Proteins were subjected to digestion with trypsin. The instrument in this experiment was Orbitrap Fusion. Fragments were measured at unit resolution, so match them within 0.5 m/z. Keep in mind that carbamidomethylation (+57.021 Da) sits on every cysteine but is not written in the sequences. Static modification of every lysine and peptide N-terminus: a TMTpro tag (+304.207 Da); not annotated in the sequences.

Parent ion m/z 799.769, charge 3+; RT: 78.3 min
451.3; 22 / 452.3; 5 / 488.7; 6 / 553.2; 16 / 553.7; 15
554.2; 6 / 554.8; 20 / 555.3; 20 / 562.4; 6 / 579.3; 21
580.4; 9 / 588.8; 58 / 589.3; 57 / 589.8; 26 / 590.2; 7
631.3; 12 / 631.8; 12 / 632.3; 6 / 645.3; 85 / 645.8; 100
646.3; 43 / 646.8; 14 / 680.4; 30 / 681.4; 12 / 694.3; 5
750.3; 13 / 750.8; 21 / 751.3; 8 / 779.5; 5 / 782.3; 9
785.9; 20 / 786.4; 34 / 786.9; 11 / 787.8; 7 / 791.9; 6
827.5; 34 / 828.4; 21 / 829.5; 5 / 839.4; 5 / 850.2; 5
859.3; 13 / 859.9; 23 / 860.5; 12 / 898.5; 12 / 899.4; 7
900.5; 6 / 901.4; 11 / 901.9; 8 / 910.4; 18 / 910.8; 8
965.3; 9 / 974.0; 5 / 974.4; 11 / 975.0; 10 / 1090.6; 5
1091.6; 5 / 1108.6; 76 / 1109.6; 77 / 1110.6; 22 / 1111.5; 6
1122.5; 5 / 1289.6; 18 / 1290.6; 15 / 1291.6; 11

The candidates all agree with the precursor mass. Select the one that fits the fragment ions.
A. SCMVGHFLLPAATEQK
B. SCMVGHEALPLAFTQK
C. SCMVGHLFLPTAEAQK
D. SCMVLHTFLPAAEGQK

SCMVGHEALPLAFTQK, listed as B. For the b and y ions, the match counts are 9 for A, 22 for B, 9 for C and 5 for D.

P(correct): 99%
Peak assignments: 451.3 is y(1) | 452.3 is y(1) isotope | 488.7 is b(6)++ | 553.2 is b(7)++ | 554.8 is y(7)++ | 562.4 is y(2)-NH3 | 579.3 is y(2) | 580.4 is y(2) isotope | 588.8 is b(8)++ | 645.8 is b(9)++ | 680.4 is y(3) | 681.4 is y(3) isotope | 694.3 is b(10)++ | 750.8 is b(11)++ | 782.3 is b(4) | 786.4 is b(12)++ | 827.5 is y(4) | 828.4 is y(4) isotope | 839.4 is b(5) | 859.9 is b(13)++ | 898.5 is y(5) | 899.4 is y(5) isotope | 910.4 is b(14)++ | 974.4 is b(15)++ | 1090.6 is y(7)-H2O | 1091.6 is y(7)-NH3 | 1108.6 is y(7) | 1289.6 is b(9) | 1290.6 is b(9) isotope